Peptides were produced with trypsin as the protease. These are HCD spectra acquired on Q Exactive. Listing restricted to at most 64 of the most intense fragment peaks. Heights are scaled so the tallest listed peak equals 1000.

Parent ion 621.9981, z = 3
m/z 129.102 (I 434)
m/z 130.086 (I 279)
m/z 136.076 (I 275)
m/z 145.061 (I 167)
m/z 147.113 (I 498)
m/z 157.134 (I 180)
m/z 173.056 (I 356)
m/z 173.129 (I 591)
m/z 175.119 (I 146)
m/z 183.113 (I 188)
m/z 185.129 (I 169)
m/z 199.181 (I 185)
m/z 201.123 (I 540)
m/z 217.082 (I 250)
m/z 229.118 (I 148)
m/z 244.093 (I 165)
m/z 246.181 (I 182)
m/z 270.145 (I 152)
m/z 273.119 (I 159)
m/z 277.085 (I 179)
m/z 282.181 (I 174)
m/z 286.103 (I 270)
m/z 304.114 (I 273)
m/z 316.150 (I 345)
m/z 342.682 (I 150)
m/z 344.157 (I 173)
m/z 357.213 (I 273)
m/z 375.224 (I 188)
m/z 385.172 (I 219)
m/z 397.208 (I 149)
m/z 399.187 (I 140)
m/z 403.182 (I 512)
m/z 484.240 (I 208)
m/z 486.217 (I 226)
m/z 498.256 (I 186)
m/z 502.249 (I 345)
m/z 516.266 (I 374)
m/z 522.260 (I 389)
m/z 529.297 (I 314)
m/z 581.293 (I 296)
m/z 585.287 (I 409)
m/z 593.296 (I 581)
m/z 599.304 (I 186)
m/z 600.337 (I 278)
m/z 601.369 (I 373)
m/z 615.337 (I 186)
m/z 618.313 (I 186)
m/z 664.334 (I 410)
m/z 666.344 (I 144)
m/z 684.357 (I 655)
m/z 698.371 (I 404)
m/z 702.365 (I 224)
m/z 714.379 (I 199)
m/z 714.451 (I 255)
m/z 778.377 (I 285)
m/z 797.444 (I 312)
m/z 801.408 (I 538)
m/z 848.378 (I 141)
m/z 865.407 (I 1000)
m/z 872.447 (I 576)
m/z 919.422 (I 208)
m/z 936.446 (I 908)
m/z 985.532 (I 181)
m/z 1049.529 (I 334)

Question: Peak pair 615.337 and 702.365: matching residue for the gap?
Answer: Subtraction gives 87.028, which matches the residue mass of serine (S) (87.032).

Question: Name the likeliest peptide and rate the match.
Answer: ISSEVVSIIASNAAM[Oxidation]EVK - 0.99

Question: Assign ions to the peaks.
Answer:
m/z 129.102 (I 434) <y1-H2O>
m/z 130.086 (I 279) <y1-NH3>
m/z 136.076 (I 275) <unassigned>
m/z 145.061 (I 167) <unassigned>
m/z 147.113 (I 498) <y1>
m/z 157.134 (I 180) <IA-CO internal>
m/z 173.056 (I 356) <unassigned>
m/z 173.129 (I 591) <a2>
m/z 175.119 (I 146) <unassigned>
m/z 183.113 (I 188) <b2-H2O>
m/z 185.129 (I 169) <IA internal>
m/z 199.181 (I 185) <unassigned>
m/z 201.123 (I 540) <b2>
m/z 217.082 (I 250) <SE internal>
m/z 229.118 (I 148) <EV internal>
m/z 244.093 (I 165) <unassigned>
m/z 246.181 (I 182) <y2>
m/z 270.145 (I 152) <b3-H2O>
m/z 273.119 (I 159) <ASN internal>
m/z 277.085 (I 179) <M[Oxidation]E internal>
m/z 282.181 (I 174) <unassigned>
m/z 286.103 (I 270) <SSE-H2O internal>
m/z 304.114 (I 273) <SSE internal>
m/z 316.150 (I 345) <SEV internal>
m/z 342.682 (I 150) <unassigned>
m/z 344.157 (I 173) <ASNA internal>
m/z 357.213 (I 273) <y3-H2O>
m/z 375.224 (I 188) <y3>
m/z 385.172 (I 219) <unassigned>
m/z 397.208 (I 149) <unassigned>
m/z 399.187 (I 140) <b4-H2O>
m/z 403.182 (I 512) <SSEV internal>
m/z 484.240 (I 208) <unassigned>
m/z 486.217 (I 226) <unassigned>
m/z 498.256 (I 186) <b5-H2O>
m/z 502.249 (I 345) <unassigned>
m/z 516.266 (I 374) <b5>
m/z 522.260 (I 389) <y4>
m/z 529.297 (I 314) <y5-CH4SO>
m/z 581.293 (I 296) <unassigned>
m/z 585.287 (I 409) <unassigned>
m/z 593.296 (I 581) <y5>
m/z 599.304 (I 186) <unassigned>
m/z 600.337 (I 278) <y6-CH4SO>
m/z 601.369 (I 373) <unassigned>
m/z 615.337 (I 186) <b6>
m/z 618.313 (I 186) <unassigned>
m/z 664.334 (I 410) <y6>
m/z 666.344 (I 144) <y13-NH3²⁺>
m/z 684.357 (I 655) <b7-H2O>
m/z 698.371 (I 404) <unassigned>
m/z 702.365 (I 224) <b7>
m/z 714.379 (I 199) <y7-CH4SO>
m/z 714.451 (I 255) <unassigned>
m/z 778.377 (I 285) <y7>
m/z 797.444 (I 312) <b8-H2O>
m/z 801.408 (I 538) <y8-CH4SO>
m/z 848.378 (I 141) <y8-NH3>
m/z 865.407 (I 1000) <y8>
m/z 872.447 (I 576) <y9-CH4SO>
m/z 919.422 (I 208) <y9-NH3>
m/z 936.446 (I 908) <y9>
m/z 985.532 (I 181) <y10-CH4SO>
m/z 1049.529 (I 334) <y10>

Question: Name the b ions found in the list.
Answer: b2, b5, b6 and b7.

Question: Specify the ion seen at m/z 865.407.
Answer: m/z 865.407 is identified as y8, representing the last 8 residues (SNAAMEVK), charge 1+.

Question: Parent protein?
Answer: Alkaline-shock protein (Cst_c07880, L7VM21, Thermoclostridium stercorarium), residues 30 to 47.